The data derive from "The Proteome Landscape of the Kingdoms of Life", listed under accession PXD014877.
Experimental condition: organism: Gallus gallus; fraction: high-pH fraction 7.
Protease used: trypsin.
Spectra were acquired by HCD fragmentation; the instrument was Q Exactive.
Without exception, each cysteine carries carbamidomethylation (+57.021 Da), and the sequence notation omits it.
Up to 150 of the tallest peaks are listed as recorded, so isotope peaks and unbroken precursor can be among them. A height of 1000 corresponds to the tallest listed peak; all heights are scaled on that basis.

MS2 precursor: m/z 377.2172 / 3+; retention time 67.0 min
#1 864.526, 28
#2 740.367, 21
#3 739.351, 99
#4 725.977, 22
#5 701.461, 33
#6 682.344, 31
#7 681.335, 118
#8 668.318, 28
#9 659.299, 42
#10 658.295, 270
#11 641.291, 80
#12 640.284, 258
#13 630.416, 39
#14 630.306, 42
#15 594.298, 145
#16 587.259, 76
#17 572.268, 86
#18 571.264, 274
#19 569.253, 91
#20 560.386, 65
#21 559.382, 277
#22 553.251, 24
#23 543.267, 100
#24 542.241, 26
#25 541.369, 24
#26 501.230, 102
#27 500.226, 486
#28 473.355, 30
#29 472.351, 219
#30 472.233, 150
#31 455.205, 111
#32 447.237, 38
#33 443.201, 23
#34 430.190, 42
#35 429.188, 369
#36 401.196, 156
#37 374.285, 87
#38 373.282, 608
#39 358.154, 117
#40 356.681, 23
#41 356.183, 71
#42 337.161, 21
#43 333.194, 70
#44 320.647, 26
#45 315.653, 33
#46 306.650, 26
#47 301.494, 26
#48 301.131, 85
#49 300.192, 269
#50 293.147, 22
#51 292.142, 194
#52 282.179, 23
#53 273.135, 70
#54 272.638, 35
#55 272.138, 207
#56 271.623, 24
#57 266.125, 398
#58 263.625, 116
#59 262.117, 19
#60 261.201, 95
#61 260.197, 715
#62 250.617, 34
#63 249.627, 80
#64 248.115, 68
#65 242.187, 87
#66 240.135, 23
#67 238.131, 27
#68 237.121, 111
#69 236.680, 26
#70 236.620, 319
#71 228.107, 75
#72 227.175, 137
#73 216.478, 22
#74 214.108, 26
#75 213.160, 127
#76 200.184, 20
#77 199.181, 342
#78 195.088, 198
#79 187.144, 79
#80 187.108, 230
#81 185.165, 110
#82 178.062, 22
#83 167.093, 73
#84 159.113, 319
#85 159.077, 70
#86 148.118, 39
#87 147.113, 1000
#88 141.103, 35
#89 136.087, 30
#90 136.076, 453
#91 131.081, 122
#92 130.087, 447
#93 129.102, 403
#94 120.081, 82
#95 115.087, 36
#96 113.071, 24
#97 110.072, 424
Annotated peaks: 147.113 is y1, 260.197 is y2, 373.282 is y3, 187.144 is y3²⁺, 472.351 is y4, 236.680 is y4²⁺, 559.382 is y5, 630.416 is y6, 701.461 is y7, 864.526 is y8, 266.125 is b3, 429.188 is b4, 500.226 is b5, 250.617 is b5²⁺, 571.264 is b6, 658.295 is b7, 129.102 is y1-H2O, 130.087 is y1-NH3, 242.187 is y2-H2O, 541.369 is y5-H2O, 248.115 is b3-H2O, 553.251 is b6-H2O, 640.284 is b7-H2O, 320.647 is b7-H2O²⁺, 739.351 is b8-H2O, 238.131 is a3, 401.196 is a4, 472.233 is a5, 543.267 is a6, 131.081 is int. AS-CO, 159.077 is int. AS, 159.113 is int. SV-CO, 167.093 is int. GH-CO, 185.165 is int. VI-CO, 187.108 is int. SV, 195.088 is int. GH, 199.181 is int. II-CO, 213.160 is int. VI, 227.175 is int. II, 273.135 is int. HY-CO, 282.179 is int. SVI-H2O, 300.192 is int. SVI, 301.131 is int. HY, 358.154 is int. GHY, 443.201 is int. HYAA, 110.072 is imm. H, 136.076 is imm. Y, 148.118 is y1 iso1, 200.184 is int. II-CO iso1, 261.201 is y2 iso1, 374.285 is y3 iso1, 430.190 is b4 iso1, 473.355 is y4 iso1, 501.230 is b5 iso1, 560.386 is y5 iso1, 572.268 is b6 iso1, 641.291 is b7-H2O iso1, 659.299 is b7 iso1
Candidate: AGHYAASVIIK - 0.99
Modifications: none | Theoretical neutral mass: 1128.6291 Da | Matched intensity: 81% | Backbone bonds with an ion: 8 of 10 | Organism: Gallus gallus | Observed mass: 1128.630 Da | Stretches of unproven order: A1-H3